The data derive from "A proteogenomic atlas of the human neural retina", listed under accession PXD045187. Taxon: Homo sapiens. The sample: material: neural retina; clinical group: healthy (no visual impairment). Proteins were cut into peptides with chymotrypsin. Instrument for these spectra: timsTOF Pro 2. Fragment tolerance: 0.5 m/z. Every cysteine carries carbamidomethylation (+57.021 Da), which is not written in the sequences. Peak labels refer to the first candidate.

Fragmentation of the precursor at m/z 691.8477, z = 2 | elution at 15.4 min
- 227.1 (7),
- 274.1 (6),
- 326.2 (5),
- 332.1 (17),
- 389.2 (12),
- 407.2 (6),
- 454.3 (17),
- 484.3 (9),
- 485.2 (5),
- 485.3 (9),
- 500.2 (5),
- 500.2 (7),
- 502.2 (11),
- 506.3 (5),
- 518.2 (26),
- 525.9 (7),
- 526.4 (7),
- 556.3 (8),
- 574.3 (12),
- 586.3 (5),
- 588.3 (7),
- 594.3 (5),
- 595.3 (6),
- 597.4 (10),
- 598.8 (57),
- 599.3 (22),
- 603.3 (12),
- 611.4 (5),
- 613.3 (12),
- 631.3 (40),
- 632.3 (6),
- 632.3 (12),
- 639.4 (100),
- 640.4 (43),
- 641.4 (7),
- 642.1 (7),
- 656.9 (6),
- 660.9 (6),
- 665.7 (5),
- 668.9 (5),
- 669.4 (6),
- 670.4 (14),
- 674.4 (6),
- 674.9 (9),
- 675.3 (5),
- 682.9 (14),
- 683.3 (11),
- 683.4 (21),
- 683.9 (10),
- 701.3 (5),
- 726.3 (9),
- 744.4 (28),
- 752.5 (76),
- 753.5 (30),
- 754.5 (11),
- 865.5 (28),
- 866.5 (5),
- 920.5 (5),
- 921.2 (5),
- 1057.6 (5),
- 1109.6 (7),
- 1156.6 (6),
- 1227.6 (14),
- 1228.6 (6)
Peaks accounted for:
- y2 +AH, 227.1
- y3 +V, 326.2
- y4 +K, 454.3
- y6 +GQ, 639.4
- y7 +I, 752.5
- y8 +L, 865.5
- y10 +DE, 1109.6
- y11++ +S, 598.8
- b3 +GES, 274.1
- b4 +D, 389.2
- b5 +E, 518.2
- b6 +L, 631.3
- b7 +I, 744.4
- b10 +GQK, 1057.6
- b11 +V, 1156.6
- b12 +A, 1227.6
- b5-H2O, 500.2
- b6-H2O, 613.3
- b7-H2O, 726.3
- a6, 603.3
- precursor-H2O++, 682.9
- b6 13C, 632.3
- y6 13C, 640.4
- y7 13C, 753.5
- y8 13C, 866.5
- b12 13C, 1228.6
Putative IDs:
1. GESDELIGQKVAH - 0.99
Modified residues: none
Molecular formula: C58H95N17O22
Bond coverage: 10 of 12
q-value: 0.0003
Protein: Triosephosphate isomerase (TPI1, P60174)
Protein positions: 104-116
Species: Homo sapiens
Cleavage: one end was not made by the enzyme
Order not shown by the fragments: G1-E2, G8-Q9